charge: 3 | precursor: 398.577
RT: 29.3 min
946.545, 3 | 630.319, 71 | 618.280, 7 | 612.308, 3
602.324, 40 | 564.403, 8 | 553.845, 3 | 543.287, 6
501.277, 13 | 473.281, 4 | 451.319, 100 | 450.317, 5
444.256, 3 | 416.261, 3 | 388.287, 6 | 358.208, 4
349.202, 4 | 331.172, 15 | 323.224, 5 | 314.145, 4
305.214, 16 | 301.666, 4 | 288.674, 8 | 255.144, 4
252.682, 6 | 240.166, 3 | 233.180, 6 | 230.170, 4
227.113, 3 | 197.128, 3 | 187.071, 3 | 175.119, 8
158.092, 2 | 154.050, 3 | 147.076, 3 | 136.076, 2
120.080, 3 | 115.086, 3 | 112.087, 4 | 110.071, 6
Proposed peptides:
1) SSRIGEIK(tmtpro) (very high)
Molecular formula: C45[13C]7H93N13[15N]2O16 | Intensity explained: 73% | Backbone bonds with an ion: 6 of 7 | Protein: Kininogen-1 (KNG1, P01042) | Species: Homo sapiens | Measured neutral mass: 1192.709 Da | Order taken from the database: S2-R3
Assigned peaks:
451.319  y1
630.319  b6
602.324  a6
305.214  cleaved tag
331.172  b3
501.277  b5
564.403  y2
473.281  a5
314.145  b3-NH3
112.087  Imm-R-NH3
416.261  a4
147.076  a2
553.845  y7++
187.071  int(GE)
444.256  b4
612.308  b6-H2O

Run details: Sample organism: Homo sapiens. Digestion: trypsin. Which instrument and fragmentation? Orbitrap Exploris 480 and HCD.